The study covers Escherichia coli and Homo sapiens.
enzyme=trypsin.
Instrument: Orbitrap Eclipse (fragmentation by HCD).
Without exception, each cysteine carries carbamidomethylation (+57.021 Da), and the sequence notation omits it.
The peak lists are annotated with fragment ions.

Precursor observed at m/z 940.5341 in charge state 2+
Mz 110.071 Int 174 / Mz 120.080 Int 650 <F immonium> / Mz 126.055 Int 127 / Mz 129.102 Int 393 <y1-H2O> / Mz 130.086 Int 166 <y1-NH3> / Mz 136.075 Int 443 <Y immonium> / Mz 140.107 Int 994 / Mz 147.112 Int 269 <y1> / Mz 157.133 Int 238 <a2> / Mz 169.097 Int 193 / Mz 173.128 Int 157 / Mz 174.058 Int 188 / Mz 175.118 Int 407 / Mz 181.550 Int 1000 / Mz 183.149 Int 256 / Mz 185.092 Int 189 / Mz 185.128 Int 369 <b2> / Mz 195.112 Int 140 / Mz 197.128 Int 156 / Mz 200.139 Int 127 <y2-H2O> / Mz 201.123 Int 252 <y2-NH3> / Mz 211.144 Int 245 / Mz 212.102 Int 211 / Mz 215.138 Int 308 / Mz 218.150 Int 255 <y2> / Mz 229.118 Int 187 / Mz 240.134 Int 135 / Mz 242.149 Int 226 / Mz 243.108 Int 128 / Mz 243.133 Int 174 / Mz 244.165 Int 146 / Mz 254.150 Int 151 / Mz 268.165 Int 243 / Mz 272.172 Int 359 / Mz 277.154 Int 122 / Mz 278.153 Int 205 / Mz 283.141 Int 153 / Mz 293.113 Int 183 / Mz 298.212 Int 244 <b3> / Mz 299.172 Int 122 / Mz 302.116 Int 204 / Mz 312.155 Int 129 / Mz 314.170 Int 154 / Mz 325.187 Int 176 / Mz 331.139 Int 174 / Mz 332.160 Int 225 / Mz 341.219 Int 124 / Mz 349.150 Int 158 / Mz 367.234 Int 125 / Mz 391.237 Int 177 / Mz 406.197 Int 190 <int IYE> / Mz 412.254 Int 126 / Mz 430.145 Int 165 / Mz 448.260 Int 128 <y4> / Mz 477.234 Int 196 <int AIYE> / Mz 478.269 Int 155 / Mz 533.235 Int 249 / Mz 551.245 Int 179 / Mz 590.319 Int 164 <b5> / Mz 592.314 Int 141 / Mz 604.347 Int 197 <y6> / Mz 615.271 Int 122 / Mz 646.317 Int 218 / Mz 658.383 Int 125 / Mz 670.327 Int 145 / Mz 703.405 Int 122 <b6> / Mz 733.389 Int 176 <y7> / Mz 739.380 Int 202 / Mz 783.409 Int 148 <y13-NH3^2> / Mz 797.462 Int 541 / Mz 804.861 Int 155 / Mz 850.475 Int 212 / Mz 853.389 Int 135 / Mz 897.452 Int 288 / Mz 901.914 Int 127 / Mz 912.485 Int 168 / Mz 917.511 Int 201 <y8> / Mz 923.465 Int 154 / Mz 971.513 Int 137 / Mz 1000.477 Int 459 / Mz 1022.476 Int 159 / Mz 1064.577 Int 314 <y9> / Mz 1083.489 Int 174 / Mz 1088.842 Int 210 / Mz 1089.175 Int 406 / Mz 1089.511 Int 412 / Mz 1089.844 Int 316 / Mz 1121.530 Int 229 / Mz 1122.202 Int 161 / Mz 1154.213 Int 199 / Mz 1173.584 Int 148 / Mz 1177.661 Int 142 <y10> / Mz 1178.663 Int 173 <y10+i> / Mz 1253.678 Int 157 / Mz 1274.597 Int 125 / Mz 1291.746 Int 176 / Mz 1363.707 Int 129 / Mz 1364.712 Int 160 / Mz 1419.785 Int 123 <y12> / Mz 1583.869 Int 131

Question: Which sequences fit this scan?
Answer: IAIYELLFK[Propionyl]EGVMVAK
Conf.: high
Alternatives: none close

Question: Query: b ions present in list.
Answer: b2, b3, b5 and b6.